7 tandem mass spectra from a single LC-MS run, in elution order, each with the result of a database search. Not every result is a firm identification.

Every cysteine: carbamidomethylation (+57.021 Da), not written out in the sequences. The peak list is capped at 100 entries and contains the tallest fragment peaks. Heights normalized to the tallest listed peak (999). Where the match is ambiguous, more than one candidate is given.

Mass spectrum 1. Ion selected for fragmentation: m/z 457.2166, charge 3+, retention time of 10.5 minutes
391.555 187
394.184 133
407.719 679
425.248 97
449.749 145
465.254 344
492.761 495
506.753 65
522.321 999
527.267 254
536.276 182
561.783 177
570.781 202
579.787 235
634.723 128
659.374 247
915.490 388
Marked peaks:
ion	m/z
y4+	522.321
y5+ +H	659.374
y7+ +QQ	915.490
y8-H3PO4++	492.761
y9-H3PO4++	536.276
y10-H3PO4++	579.787
internal QQH	394.184
Interpretation: ISSS(+79.97)QQHPHLR (confidence 90%); alternatively ISS(+79.97)SQQHPHLR (confidence 5%)
Localization is not certain.
Precursor mass error: -1.5 ppm | Organism: Homo sapiens | Measured neutral mass: 1368.628 Da

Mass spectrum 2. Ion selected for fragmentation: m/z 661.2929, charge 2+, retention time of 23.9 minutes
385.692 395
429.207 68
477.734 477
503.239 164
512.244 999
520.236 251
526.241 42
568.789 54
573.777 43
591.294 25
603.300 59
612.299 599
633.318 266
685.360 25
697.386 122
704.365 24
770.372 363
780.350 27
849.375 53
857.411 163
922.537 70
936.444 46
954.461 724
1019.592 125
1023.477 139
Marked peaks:
ion	m/z
y4+	520.236
y5+ +L	633.318
y6+ +H	770.372
y6++	385.692
y7+ +S	857.411
y7++	429.207
y8+ +P	954.461
y8++	477.734
y8-H2O+	936.444
y9-H3PO4+	1023.477
y9-H3PO4++	512.244
y10-H3PO4++	568.789
b7-H3PO4+	704.365
p-H3PO4++	612.299
Interpretation: SLS(+79.97)PSHLTEDR (confidence 99%)
Precursor mass error: +0.1 ppm | Organism: Homo sapiens | Measured neutral mass: 1320.571 Da

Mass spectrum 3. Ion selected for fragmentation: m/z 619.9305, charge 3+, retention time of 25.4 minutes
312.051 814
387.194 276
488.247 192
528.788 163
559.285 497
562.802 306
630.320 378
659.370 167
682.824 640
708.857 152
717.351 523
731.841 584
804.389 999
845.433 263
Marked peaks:
ion	m/z
y3+ +PDR	387.194
y4+ +T	488.247
y5+ +A	559.285
y6+ +A	630.320
y7+ +S	717.351
y8+ +S	804.389
Interpretation: T(+79.97)PVAS(+79.97)THSISSAATPDR (confidence 30%); alternatively T(+79.97)PVASTHS(+79.97)ISSAATPDR (confidence 25%); alternatively T(+79.97)PVAST(+79.97)HSISSAATPDR (confidence 20%); alternatively TPVAS(+79.97)THS(+79.97)ISSAATPDR (confidence 5%); alternatively something else (confidence 20%)
Localization is not certain.
Measured neutral mass: 1856.770 Da

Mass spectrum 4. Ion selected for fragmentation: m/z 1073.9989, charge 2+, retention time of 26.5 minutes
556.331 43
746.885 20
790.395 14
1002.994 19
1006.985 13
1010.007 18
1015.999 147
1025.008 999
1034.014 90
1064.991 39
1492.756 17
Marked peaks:
ion	m/z
y4+	556.331
y13-H3PO4+	1492.756
y13-H3PO4++	746.885
y14-H3PO4++	790.395
p-H3PO4++	1025.008
p-H2O++	1064.991
Interpretation: (-17.03)-QGSITSPQANEQSVT(+79.97)PQRR (confidence 45%); alternatively (-17.03)-QGSITSPQANEQS(+79.97)VTPQRR (confidence 15%); alternatively something else (confidence 40%)
Localization is not certain.
Measured neutral mass: 2145.983 Da

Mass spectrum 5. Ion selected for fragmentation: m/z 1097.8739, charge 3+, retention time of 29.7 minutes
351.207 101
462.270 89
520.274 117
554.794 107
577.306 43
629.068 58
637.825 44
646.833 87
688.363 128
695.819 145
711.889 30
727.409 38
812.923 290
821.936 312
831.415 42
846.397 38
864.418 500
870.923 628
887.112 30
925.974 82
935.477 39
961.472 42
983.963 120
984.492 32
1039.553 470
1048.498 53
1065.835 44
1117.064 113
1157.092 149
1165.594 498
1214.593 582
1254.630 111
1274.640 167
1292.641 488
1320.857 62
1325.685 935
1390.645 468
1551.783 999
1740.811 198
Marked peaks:
ion	m/z
y6+	727.409
y9+ +PSQ	1039.553
y9++	520.274
y12+ +PSS(+79.97)	1390.645
y12++	695.819
y16+	1740.811
y16++	870.923
y18++ +PE	983.963
y23++	1214.593
b9+	864.418
b10+ +P	961.472
b13+ +PPV	1254.630
b14+ +A	1325.685
b16+ +PE	1551.783
y10-H3PO4++	554.794
y12-H3PO4+	1292.641
y12-H3PO4++	646.833
y16-H3PO4++	821.936
y22-H3PO4++	1117.064
y23-H3PO4++	1165.594
b9-H2O+	846.397
internal PPPVA	462.270
Interpretation: KYGGSVGSQPPPVAPEPGPVPSS(+79.97)PSQEPPTKR (confidence 85%); alternatively KYGGSVGSQPPPVAPEPGPVPS(+79.97)SPSQEPPTKR (confidence 5%)
Localization is not certain.
Precursor mass error: +0.8 ppm | Organism: Homo sapiens | Measured neutral mass: 3290.600 Da

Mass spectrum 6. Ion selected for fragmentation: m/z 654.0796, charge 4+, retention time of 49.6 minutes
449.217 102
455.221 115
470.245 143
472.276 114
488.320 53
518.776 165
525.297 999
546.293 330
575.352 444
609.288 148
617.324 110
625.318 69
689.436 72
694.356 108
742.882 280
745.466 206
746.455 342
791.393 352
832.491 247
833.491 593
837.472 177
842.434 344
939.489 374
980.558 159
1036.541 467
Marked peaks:
ion	m/z
y6+	546.293
y7+ +A	617.324
y9+ +PQ	842.434
y10+ +P	939.489
y10++	470.245
y11+ +P	1036.541
y11++	518.776
b8+	837.472
y15-H3PO4++	694.356
y16-H3PO4++	742.882
y17-H3PO4++	791.393
internal PLEDGP	609.288
Interpretation: VLIPLEDGPPPPANS(+79.97)PPPQAPAGSSK (confidence 90%)
Precursor mass error: +0.2 ppm | Organism: Homo sapiens | Measured neutral mass: 2612.289 Da

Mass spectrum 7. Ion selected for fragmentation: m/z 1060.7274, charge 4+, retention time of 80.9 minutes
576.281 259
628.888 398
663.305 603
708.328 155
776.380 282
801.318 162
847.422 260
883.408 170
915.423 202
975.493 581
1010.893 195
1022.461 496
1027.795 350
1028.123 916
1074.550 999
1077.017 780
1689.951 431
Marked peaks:
ion	m/z
y5+	576.281
y6+ +S	663.305
y7+ +I	776.380
y8+ +A	847.422
y9+ +Q	975.493
y10+ +V	1074.550
y19-H2O++	1077.017
Interpretation: AASEQQADTSGGDS(+79.97)PKDESKPPFS(+79.97)YAQLIVQAISSAQDR (confidence 5%); alternatively AASEQQADTSGGDSPKDESKPPFS(+79.97)Y(+79.97)AQLIVQAISSAQDR (confidence 5%); alternatively AASEQQADTSGGDS(+79.97)PKDES(+79.97)KPPFSYAQLIVQAISSAQDR (confidence 5%); alternatively AASEQQADTS(+79.97)GGDS(+79.97)PKDESKPPFSYAQLIVQAISSAQDR (confidence 5%); alternatively something else (confidence 80%)
Localization is not certain.
Measured neutral mass: 4238.880 Da

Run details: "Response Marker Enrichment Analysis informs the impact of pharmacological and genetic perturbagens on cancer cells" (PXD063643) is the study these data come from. Sample: Homo sapiens. The sample: strain: P31/FUJ; material: acute myeloid leukaemia cell line cells; health: acute myeloid leukaemia; treatment: cytarabine; dose: 2 µM; time: 24 h; extract: phosphopeptide enrichment (TiO2). The enzyme used for digestion was trypsin. Spectra were acquired on Q Exactive.